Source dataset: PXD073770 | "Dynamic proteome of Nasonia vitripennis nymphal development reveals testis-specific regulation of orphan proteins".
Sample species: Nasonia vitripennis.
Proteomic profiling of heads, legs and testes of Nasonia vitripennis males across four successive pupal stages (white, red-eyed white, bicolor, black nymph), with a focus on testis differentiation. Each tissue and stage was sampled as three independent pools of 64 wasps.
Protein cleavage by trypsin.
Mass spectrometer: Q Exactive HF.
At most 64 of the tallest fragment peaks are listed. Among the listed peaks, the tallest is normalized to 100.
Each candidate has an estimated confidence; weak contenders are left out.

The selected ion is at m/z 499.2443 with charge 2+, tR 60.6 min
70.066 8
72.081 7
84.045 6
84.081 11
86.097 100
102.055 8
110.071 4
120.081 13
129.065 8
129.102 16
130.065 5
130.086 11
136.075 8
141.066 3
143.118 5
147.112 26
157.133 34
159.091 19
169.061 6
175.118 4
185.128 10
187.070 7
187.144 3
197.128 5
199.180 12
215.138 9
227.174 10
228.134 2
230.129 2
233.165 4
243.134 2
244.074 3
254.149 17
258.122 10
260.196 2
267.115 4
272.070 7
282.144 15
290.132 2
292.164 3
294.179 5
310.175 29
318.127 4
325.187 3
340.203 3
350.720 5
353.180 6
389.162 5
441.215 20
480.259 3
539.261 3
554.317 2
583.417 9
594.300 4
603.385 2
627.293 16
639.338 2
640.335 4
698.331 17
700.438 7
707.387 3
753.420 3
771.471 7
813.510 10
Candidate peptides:
- EGIAWMYK (firm)
Mods: none | Explained intensity: 65% | Backbone bonds with an ion: 6 of 7 | Source protein: NADH dehydrogenase [ubiquinone] flavoprotein 1, mitochondrial (100122492, A0A7M6UM57) | Species: Nasonia vitripennis
Peaks accounted for: 84.045 = Imm-E-H2O | 84.081 = Imm-K-NH3 | 86.097 = Imm-L/I | 102.055 = a1 | 129.102 = y1-H2O | 130.086 = y1-NH3 | 136.075 = Imm-Y | 147.112 = y1 | 157.133 = internal-IA-CO | 159.091 = Imm-W | 169.061 = b2-H2O | 185.128 = internal-IA | 187.070 = b2 | 230.129 = internal-AW-CO | 258.122 = internal-AW | 282.144 = b3-H2O | 290.132 = internal-WM-CO | 292.164 = y2-H2O | 310.175 = y2 | 318.127 = internal-WM | 353.180 = b4-H2O | 389.162 = internal-AWM | 441.215 = y3 | 539.261 = b5-H2O | 627.293 = y4 | 698.331 = y5